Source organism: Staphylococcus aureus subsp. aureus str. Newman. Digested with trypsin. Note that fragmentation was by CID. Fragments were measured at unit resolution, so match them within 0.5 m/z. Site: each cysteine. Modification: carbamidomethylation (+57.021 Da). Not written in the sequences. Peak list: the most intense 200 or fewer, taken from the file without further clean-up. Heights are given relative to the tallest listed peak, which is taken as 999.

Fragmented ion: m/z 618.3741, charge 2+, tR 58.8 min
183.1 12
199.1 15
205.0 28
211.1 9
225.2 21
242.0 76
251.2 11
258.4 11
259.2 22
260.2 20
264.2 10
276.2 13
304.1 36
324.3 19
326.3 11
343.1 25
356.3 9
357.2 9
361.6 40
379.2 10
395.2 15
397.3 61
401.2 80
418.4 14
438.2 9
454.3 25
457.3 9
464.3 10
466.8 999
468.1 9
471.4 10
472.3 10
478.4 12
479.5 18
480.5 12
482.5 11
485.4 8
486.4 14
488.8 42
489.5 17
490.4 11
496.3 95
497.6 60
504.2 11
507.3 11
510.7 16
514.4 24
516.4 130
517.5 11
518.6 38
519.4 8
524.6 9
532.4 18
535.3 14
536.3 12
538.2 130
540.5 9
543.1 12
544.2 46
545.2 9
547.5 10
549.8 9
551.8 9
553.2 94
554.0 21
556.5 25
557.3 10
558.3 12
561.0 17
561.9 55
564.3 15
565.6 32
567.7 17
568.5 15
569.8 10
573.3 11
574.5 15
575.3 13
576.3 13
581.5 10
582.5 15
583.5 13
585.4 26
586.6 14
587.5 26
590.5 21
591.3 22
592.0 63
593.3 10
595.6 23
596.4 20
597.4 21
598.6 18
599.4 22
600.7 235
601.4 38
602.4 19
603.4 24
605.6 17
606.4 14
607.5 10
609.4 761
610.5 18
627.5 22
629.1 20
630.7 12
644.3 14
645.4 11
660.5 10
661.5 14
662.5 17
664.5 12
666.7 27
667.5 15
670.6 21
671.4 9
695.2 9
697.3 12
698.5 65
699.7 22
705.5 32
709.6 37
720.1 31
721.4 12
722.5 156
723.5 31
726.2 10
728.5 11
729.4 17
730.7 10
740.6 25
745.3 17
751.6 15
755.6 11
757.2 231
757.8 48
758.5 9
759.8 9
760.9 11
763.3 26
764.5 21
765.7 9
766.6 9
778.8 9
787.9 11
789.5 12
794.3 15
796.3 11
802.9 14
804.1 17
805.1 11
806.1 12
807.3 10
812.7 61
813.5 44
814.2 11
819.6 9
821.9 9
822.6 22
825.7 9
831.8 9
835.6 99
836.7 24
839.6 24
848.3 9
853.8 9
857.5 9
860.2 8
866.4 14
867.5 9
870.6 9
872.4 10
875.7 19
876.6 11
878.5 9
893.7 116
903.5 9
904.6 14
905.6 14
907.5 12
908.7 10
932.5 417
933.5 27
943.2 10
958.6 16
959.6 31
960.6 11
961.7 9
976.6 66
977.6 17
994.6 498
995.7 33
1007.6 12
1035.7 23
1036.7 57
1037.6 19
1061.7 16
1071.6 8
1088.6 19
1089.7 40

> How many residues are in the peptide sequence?
It contains 11 residues.

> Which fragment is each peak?
y3 +HLK (397.3) | y4 +V (496.3) | y8 (893.7) | y9 +T (994.6) | b3 +IQT (343.1) | b5 +GN (514.4) | b6 +L (627.5) | b7 +L (740.6) | b8 +V (839.6) | b10 +HL (1089.7) | y6-NH3 (705.5) | y10-H2O^2 (553.2) | b2-NH3 (225.2) | b9-NH3 (959.6) | y6 or b7-H2O (722.5) | b9-NH3 13C (960.6) | y9 13C (995.7)

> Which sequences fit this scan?
IQTGNLLVHLK (fairly high, 90%)

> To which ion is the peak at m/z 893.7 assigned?
m/z 893.7 is identified as y8, representing the last 8 residues (GNLLVHLK), charge 1+.

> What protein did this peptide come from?
Uncharacterized protein (NWMN_0842, A0A0H3K7S4), residues 134 to 144.

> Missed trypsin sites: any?
There are none.

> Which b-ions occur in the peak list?
b3, b5, b6, b7, b8 and b10.